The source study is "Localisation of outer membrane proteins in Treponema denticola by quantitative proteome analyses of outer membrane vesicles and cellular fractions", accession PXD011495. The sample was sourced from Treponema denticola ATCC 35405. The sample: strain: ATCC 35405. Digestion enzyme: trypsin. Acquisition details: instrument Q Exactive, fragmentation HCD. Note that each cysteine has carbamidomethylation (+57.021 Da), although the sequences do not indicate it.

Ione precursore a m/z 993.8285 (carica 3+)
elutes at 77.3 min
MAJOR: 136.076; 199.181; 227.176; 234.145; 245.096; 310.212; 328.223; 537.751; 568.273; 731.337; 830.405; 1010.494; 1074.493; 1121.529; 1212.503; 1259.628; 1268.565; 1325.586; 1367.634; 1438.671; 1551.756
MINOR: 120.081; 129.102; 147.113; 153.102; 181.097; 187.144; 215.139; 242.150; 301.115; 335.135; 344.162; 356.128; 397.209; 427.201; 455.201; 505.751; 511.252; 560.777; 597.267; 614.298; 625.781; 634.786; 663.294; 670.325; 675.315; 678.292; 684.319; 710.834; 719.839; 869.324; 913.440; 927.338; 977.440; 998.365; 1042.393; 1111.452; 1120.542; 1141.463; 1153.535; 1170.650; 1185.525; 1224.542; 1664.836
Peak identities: 147.11 is y1, 234.15 is y2, 397.21 is y3, 511.25 is y4, 568.27 is y5, 731.34 is y6, 830.41 is y7, 977.44 is y8, 1074.49 is y9, 537.75 is y9^2, 227.18 is b2, 328.22 is b3, 1153.54 is b10, 1268.57 is b11, 634.79 is b11^2, 1367.63 is b12, 684.32 is b12^2, 1438.67 is b13, 719.84 is b13^2, 1551.76 is b14, 1664.84 is b15, 129.10 is y1-H2O, 913.44 is y8-CH4SO, 1010.49 is y9-CH4SO, 505.75 is y9-CH4SO^2, 1185.53 is y10-NH3, 310.21 is b3-H2O, 625.78 is b11-H2O^2, 675.32 is b12-H2O^2, 710.83 is b13-H2O^2, 199.18 is a2, 187.14 is internal-LT-CO, 215.14 is internal-LT, 242.15 is internal-IQ, 245.10 is internal-PM(ox), 335.14 is internal-YGN, 344.16 is internal-PM(ox)V, 678.29 is internal-PM(ox)VYGN, 136.08 is immonium Y
First choice: LLTLEEDSDHDVALLIQPM(ox)VYGNYSK
Conf.: 99%
PTMs: oxidation on M19; Molecular formula: C132H207N31O45S; Precursor error: +1.8 ppm; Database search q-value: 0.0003; Source protein: Pyruvate, phosphate dikinase (TDE_0844, Q73PF5); Species: Treponema denticola